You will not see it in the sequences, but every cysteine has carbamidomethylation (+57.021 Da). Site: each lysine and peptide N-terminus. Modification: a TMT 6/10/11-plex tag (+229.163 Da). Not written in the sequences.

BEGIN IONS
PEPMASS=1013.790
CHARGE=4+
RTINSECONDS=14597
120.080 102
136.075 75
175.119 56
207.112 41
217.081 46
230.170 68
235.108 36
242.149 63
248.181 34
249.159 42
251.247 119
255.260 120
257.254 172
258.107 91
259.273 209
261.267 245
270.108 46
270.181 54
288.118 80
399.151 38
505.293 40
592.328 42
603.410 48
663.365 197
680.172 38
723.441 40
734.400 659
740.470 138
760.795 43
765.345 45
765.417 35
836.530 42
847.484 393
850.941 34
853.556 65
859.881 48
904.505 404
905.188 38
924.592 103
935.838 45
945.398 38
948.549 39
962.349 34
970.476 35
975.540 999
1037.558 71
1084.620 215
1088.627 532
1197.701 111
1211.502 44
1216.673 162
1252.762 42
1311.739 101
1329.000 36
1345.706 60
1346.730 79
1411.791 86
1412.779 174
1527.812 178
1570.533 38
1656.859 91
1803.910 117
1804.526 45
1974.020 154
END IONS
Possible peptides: {"FQSAAIGALQEASEAYLVGLFEDTNLCAIHAKR": 0.99}
PTMs: only the fixed ones; Elemental formula: C175[13C]8H289N45[15N]2O54S; Monoisotopic mass: 4051.1243 Da; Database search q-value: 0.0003; Residues the ladder does not order: F1-Q2, A12-V18, G19-L20, A31-K32
Peak identities:
120.08  immonium F
136.08  immonium Y
175.12  y1
207.11  int(AY-CO)
217.08  int(SE)
230.17  tag ion
235.11  int(AY)
242.15  int(LQ)
258.11  int(QE)
270.11  int(EAS-H2O)
270.18  int(LVG)
288.12  int(EAS)
505.29  b2
592.33  b3
603.41  y3
663.37  b4
723.44  y4-NH3
734.40  b5
740.47  y4
836.53  y5-NH3
847.48  b6
853.56  y5
904.51  b7
924.59  y6
975.54  b8
1084.62  y7
1088.63  b9
1197.70  y8
1216.67  b10
1311.74  y9
1345.71  b11
1412.78  y10
1527.81  y11
1656.86  y12
1803.91  y13
1974.02  y15

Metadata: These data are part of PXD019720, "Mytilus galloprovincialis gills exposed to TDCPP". Origin (species): Mytilus galloprovincialis. Sample conditions: run type: fraction series; material: gills; mixed conditions: control, solvent control (acetone) and TDCPP 10 µg/L at 7 and 28 days; extract: high pH reversed-phase peptide fraction; fraction: fraction 8. Enzyme: trypsin. The mass spectrometer was LTQ Orbitrap Elite.